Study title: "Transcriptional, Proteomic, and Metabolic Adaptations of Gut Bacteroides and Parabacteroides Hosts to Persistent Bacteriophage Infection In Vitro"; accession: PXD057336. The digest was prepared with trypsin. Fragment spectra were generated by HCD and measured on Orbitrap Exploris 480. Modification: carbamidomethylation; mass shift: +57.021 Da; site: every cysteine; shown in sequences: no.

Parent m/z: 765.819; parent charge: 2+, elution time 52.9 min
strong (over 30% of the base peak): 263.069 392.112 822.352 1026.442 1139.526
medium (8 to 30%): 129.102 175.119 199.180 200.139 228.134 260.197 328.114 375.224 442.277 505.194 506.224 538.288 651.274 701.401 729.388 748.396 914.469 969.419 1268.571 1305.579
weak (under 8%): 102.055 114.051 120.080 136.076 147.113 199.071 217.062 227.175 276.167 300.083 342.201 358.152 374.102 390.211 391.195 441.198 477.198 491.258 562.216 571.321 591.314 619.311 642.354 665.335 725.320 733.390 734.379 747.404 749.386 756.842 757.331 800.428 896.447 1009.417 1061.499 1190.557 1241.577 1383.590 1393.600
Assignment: M(ox)DELGFGNCTNTR
How sure: confident
Modifications: oxidation on M1; Calculated mass: 1529.6239 Da; Bonds covered: 10 of 12; Precursor neutral mass: 1529.623 Da
Ions assigned: y1 +R at 175.12; y2 +T at 276.17; y3 +N at 390.21; y4 +T at 491.26; y7 +GNC at 822.35; y8 +F at 969.42; y9 +G at 1026.44; y10 +L at 1139.53; y11 +E at 1268.57; y12 +D at 1383.59; b2 +M(ox)D at 263.07; b3 +E at 392.11; b4 +L at 505.19; b5 +G at 562.22; y9-NH3 at 1009.42; b2-CH4SO at 199.07; b3-CH4SO at 328.11; b3-H2O at 374.10; b4-CH4SO at 441.20; a4 at 477.20; immonium E at 102.06; immonium F at 120.08
Probable co-eluting peptide: ILDEM(ox)NASAEPVRA (2+), giving b2 at 227.18; b3 at 342.20; y4 at 442.28; y5 at 571.32; y6 at 642.35; y7 at 729.39; y8 at 800.43; y9 at 914.47; y10 at 1061.50; y12 at 1305.58